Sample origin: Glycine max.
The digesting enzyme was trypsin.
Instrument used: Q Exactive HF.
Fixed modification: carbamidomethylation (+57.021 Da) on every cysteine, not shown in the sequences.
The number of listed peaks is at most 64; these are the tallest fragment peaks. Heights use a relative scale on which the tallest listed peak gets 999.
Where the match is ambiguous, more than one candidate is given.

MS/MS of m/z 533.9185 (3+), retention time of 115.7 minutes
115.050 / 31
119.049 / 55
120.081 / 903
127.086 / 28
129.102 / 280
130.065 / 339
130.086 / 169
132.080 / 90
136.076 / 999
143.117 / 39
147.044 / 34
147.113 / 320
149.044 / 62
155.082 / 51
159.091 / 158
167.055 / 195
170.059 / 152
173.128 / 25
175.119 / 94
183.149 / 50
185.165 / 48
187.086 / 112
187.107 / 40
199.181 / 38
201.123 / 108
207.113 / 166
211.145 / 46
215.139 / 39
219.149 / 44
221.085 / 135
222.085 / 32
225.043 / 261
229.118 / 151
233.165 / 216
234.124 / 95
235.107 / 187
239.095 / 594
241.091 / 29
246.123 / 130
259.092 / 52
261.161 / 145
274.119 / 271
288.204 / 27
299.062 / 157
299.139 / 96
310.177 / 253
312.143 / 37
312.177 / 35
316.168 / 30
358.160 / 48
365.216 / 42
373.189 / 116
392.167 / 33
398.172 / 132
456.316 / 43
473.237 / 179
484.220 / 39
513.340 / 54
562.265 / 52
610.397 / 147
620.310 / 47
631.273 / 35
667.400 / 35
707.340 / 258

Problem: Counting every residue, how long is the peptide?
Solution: A total of 12 residues.

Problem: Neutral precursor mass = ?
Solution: Applying (m/z − 1.00728) × 3 yields 1598.734 Da.

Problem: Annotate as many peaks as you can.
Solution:
| m/z | ion |
|---|---|
| 147.11 | y1 |
| 310.18 | y2 |
| 473.24 | y3 |
| 620.31 | y4 |
| 707.34 | y5 |
| 274.12 | b2 |
| 373.19 | b3 |
| 631.27 | b5 |
| 129.10 | y1-H2O |
| 130.09 | y1-NH3 |
| 484.22 | b4-H2O |
| 246.12 | a2 |
| 187.11 | internal VS |
| 201.12 | internal VE-CO |
| 207.11 | internal SF-CO |
| 229.12 | internal VE |
| 235.11 | internal SF |
| 259.09 | internal EE |
| 358.16 | internal VEE |
| 398.17 | internal SFY |
| 120.08 | imm F |
| 136.08 | imm Y |
| 159.09 | imm W |

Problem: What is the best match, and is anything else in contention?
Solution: SWVEEYVSFYYK
Estimated confidence: confident
Also possible: nothing close

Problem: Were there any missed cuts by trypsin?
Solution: Missed cleavages: none.

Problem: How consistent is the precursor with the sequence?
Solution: m/z (calc) = 533.9170; error = +2.7 ppm.

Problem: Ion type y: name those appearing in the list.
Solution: y1, y2, y3, y4 and y5.